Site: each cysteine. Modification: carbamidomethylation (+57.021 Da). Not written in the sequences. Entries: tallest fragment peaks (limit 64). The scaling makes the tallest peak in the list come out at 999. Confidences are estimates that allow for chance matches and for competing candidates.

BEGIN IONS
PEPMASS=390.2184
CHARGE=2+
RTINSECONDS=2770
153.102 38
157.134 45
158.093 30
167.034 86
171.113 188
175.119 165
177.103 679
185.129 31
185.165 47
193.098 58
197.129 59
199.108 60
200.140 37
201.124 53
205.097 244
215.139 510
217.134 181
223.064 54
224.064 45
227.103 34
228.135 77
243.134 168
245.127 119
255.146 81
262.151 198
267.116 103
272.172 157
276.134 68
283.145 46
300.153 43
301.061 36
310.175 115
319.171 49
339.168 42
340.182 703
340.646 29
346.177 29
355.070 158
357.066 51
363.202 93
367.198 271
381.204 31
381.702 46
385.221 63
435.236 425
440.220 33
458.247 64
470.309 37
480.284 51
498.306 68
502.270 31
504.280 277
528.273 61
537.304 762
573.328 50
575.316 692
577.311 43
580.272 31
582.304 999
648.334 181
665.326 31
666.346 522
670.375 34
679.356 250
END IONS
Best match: LEGIGYK
Confidence in the match: 0.70
Close rivals: LEGLGYK (prob. 0.25)
The I/L forms fit the peaks equally well.
Peak labels (top candidate):
215.139 a2+
228.135 int. GIG
243.134 b2+
300.153 b3+
310.175 y2+
367.198 y3+
381.702 parent-NH3++
480.284 y4+
537.304 y5+
648.334 y6-H2O+
666.346 y6+

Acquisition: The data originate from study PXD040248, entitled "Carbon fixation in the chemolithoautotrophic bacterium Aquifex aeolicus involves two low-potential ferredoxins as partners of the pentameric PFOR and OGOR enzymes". Taxonomy: Aquifex aeolicus. Experimental condition: strain: VF5; material: cells; medium: SME mineral medium with H2/CO2 and thiosulfate; time: late exponential phase; extract: soluble fraction. enzyme=trypsin. Data were collected with HCD fragmentation on Q Exactive.